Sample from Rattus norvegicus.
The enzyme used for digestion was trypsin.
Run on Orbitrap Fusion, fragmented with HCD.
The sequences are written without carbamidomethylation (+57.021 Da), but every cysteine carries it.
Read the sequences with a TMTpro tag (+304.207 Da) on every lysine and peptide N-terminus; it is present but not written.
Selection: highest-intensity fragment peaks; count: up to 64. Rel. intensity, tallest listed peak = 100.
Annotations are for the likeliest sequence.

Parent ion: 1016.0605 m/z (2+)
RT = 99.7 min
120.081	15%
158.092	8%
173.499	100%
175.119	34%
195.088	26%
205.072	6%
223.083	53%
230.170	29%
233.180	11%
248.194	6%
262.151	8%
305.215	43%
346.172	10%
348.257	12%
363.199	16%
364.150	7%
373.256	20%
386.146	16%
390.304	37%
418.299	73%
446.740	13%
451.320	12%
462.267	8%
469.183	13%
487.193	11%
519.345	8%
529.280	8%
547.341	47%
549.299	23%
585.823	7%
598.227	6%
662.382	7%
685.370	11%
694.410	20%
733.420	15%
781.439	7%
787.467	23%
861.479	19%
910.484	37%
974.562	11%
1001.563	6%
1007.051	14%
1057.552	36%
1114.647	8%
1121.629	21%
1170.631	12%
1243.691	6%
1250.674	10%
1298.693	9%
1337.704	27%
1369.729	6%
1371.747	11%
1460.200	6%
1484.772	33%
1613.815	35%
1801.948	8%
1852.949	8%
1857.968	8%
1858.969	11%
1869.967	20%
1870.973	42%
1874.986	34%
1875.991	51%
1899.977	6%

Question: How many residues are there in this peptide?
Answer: Residues: 15.

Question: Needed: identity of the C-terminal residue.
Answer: R = arginine.

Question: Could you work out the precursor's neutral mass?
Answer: 2030.106 Da, from (m/z − 1.00728) × 2.

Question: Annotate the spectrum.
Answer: 175.12 -> y1, 262.15 -> y2, 363.20 -> y3, 462.27 -> y4, 549.30 -> y5, 662.38 -> y6, 733.42 -> y7, 861.48 -> y8, 974.56 -> y9, 1121.63 -> y10, 1250.67 -> y11, 1337.70 -> y12, 1484.77 -> y13, 1613.82 -> y14, 418.30 -> b1, 547.34 -> b2, 694.41 -> b3, 781.44 -> b4, 910.48 -> b5, 1057.55 -> b6, 1170.63 -> b7, 1298.69 -> b8, 1369.73 -> b9, 158.09 -> y1-NH3, 346.17 -> y3-NH3, 390.30 -> a1, 519.35 -> a2, 1007.05 -> parent-H2O++, 364.15 -> internal EFS, 120.08 -> imm. F, 305.22 -> cleaved tag

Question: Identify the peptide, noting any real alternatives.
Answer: IEFSEFIQALSVTSR
Certainty: 99%

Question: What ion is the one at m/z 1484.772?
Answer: m/z 1484.772 is identified as y13, representing the last 13 residues (FSEFIQALSVTSR), charge 1+.

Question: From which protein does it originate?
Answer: Neuronal calcium sensor 1 (Ncs1, P62168), residues 80 to 94.

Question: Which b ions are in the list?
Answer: b1, b2, b3, b4, b5, b6, b7, b8 and b9.